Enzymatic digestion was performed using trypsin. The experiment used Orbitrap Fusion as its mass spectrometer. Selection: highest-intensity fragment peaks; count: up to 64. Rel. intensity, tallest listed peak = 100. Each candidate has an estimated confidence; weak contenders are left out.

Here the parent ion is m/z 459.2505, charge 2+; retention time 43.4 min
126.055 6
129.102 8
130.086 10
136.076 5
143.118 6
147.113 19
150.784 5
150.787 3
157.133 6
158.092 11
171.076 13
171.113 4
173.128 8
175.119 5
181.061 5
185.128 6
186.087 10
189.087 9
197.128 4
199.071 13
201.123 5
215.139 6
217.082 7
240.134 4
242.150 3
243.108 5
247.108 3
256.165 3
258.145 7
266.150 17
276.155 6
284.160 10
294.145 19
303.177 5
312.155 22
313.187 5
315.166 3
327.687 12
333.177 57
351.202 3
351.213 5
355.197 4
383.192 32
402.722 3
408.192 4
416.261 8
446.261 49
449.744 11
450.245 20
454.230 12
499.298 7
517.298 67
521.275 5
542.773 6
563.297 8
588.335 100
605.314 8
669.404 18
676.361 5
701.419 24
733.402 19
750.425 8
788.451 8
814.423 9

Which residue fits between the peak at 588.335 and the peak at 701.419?
The residue mass of leucine or isoleucine (L/I) is 113.084, which matches the gap of 113.084.

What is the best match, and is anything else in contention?
ESIAAIGEK
Assignment confidence: near certain

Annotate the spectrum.
y1-H2O 129.10, y1-NH3 130.09, int(IG-CO) 143.12, y1 147.11, int(IA-CO) 157.13, int(IG) 171.11, int(SI-CO) 173.13, int(IA) 185.13, a2 189.09, b2-H2O 199.07, int(SI) 201.12, b2 217.08, int(AIG) 242.15, int(IAA) 256.17, y2-H2O 258.15, y2 276.16, b3-H2O 312.16, int(AAIG) 313.19, y3-H2O 315.17, y3 333.18, y7++ 351.21, b4-H2O 383.19, y4 446.26, precursor-H2O++ 450.25, b5-H2O 454.23, y5 517.30, y6 588.34, y7 701.42, y8 788.45